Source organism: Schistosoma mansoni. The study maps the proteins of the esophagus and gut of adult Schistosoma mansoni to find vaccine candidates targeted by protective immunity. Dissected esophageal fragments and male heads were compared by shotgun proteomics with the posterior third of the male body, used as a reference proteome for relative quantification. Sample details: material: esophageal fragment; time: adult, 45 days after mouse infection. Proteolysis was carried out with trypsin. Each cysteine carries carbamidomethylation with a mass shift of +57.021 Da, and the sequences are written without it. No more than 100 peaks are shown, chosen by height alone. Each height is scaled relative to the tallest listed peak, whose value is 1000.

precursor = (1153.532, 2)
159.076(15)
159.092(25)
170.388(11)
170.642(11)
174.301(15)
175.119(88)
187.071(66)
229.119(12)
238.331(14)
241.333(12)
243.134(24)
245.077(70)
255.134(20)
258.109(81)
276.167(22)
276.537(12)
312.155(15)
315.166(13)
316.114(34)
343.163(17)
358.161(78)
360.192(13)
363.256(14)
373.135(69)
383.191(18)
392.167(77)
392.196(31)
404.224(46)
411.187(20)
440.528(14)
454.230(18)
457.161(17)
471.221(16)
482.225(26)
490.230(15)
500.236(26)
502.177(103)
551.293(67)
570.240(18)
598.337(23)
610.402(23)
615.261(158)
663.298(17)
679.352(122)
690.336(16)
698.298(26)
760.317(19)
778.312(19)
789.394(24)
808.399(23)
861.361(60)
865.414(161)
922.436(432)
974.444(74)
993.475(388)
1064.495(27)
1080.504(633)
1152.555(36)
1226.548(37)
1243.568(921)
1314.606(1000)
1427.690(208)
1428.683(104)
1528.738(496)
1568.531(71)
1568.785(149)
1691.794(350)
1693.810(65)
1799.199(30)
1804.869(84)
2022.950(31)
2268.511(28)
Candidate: DAADELYTLAYSAGGEQFQTR (prob. 0.99)
Modified residues: none | Calculated monoisotopic mass: 2305.0499 Da | Backbone bonds with an ion: 19 of 20 | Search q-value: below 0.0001 | Observed mass: 2305.049 Da
Fragment ions:
159.076 a2+
175.119 y1+
187.071 b2+
243.134 internal EL
245.077 internal DE
258.109 b3+
276.167 y2+
316.114 internal ADE
358.161 internal DEL
373.135 b4+
404.224 y3+
502.177 b5+
551.293 y4+
615.261 b6+
679.352 y5+
760.317 b7-H2O+
808.399 y6+
861.361 b8-H2O+
865.414 y7+
922.436 y8+
974.444 b9-H2O+
993.475 y9+
1080.504 y10+
1226.548 b11+
1243.568 y11+
1314.606 y12+
1427.690 y13+
1428.683 y13+ M+1
1528.738 y14+
1691.794 y15+
1804.869 y16+